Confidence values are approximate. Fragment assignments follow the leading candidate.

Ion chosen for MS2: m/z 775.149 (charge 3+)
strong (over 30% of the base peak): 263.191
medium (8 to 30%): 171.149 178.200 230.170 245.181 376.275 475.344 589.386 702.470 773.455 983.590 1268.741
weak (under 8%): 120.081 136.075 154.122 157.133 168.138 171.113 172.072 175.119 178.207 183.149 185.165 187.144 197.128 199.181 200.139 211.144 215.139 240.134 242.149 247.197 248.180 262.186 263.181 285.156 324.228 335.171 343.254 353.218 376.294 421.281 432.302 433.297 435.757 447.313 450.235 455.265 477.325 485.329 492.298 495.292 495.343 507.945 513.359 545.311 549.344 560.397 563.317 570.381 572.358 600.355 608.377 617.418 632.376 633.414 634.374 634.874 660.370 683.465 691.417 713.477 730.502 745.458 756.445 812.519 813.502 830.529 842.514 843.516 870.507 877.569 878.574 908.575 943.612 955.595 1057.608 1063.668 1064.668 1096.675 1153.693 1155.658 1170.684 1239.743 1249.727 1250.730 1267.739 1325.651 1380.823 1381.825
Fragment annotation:
376.275,y1
475.344,y2
589.386,y3
702.470,y4
830.529,y5
943.612,y6
211.144,b2
563.317,b6
660.370,b7
773.455,b8
870.507,b9
983.590,b10
1096.675,b11
1153.693,b12
1267.739,b13
1380.823,b14
572.358,y3-NH3
813.502,y5-NH3
545.311,b6-H2O
1249.727,b13-H2O
183.149,a2
632.376,a7
745.458,a8
842.514,a9
955.595,a10
1239.743,a13
285.156,internal IGN
324.228,internal LPI
421.281,internal PLPI
450.235,internal PPGPT
495.292,internal PIIGN
608.377,internal PIIGNI
230.170,tag ion
843.516,a9 isotope
1250.730,b13-H2O isotope
1268.741,b13 isotope
1381.825,b14 isotope
Best match: LPPGPTPLPIIGNILQINVK[TMT6plex] (prob. 0.99)
Molecular formula: C107[13C]4H188N25[15N]O27 | Calculated mass: 2322.4242 Da | Intensity explained: 46% | Bond coverage: 15 of 19 | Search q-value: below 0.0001 | Protein match: Cytochrome P450 2C50 (Cyp2c50, Q91X77) | Organism: Mus musculus | Precursor neutral mass: 2322.425 Da | Stretches of unproven order: L1-P2, P3-T6

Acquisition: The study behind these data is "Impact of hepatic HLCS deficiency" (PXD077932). Sample origin: Mus musculus. The proteins had been digested by trypsin. Run on Orbitrap Fusion Lumos, fragmented with HCD.